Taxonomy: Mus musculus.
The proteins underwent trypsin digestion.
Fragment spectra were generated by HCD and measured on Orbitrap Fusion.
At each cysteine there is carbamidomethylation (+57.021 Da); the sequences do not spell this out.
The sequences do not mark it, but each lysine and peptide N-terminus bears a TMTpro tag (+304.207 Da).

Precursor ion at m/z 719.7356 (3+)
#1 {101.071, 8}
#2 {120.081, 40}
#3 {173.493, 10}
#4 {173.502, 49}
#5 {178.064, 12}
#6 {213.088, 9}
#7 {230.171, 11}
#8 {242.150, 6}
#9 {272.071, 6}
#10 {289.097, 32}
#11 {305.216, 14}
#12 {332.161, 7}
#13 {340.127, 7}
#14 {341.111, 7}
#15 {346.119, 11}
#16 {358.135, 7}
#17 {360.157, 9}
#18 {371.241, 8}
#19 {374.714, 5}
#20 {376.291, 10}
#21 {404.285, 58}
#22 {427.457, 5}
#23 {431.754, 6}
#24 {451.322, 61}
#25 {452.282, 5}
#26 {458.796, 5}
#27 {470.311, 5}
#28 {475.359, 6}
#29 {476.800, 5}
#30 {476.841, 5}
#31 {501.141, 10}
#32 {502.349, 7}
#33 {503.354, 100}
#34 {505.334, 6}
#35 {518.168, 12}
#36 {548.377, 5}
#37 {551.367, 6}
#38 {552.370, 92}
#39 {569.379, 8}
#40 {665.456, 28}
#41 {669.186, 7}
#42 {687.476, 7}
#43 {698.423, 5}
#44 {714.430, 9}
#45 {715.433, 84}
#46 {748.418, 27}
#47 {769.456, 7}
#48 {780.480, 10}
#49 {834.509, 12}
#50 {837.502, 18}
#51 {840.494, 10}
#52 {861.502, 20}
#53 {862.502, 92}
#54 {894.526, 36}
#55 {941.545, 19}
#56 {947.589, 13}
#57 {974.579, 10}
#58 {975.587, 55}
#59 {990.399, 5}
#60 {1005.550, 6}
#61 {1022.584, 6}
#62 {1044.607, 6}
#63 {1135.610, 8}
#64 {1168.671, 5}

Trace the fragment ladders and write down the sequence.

The precursor, m/z 719.7356 with charge state 3+, has neutral mass 2156.185 Da.

y series, C-terminal end first, starting from the mass of water plus a proton (19.018):
y1 451.322: +432.304 = K(+304.21)
y2 552.370: +101.048 = T
y3 665.456: +113.086 = L/I
y4 780.480: +115.024 = D
y5 837.502: +57.022 = G
y6 894.526: +57.024 = G
y7 1022.584: +128.058 = Q
From the final y ion to the full peptide (MH+): 1134.61 = an unread stretch

The b ions, taken from the N-terminus, build up from a proton (1.007):
b1 404.285: +403.278 = V with the terminal +304.21
b2 503.354: +99.069 = V
b4 715.433: +212.079 = a gap consistent with D + P
b5 862.502: +147.069 = F
b6 975.587: +113.085 = L/I
b7 1135.610: +160.023 = C(+57.02)

That gives VV<gap 212.079>FLCQGGDLTK; these steps do not settle the rest. Each L may be isoleucine.

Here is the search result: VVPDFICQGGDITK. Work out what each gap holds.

PD accounts for the 212.079 gap (calc. 212.080).
The peptide's calculated mass is 2156.180 Da.

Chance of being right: 99%
Ions assigned:
101.071	imm. Q
120.081	imm. F
213.088	internal PD
289.097	internal CQ
305.216	cleaved tag
346.119	internal CQG
358.135	internal QGGD
360.157	internal PDF
376.291	a_1
404.285	b_1
451.322	y_1
475.359	a_2
503.354	b_2
552.370	y_2
665.456	y_3
715.433	b_4
780.480	y_4
834.509	a_5
837.502	y_5
862.502	b_5
894.526	y_6
947.589	a_6
975.587	b_6
1005.550	y_7-NH3
1022.584	y_7
1135.610	b_7
Apparently also in the isolation window: TVNELQNLTAAEVVVPR (3+), giving y_3 371.241, y_4 470.311, b_2 505.334, y_5 569.379, y_6 698.423, b_4 748.418, y_7 769.456, y_8 840.494, b_5 861.502, y_9 941.545, y_11 1168.671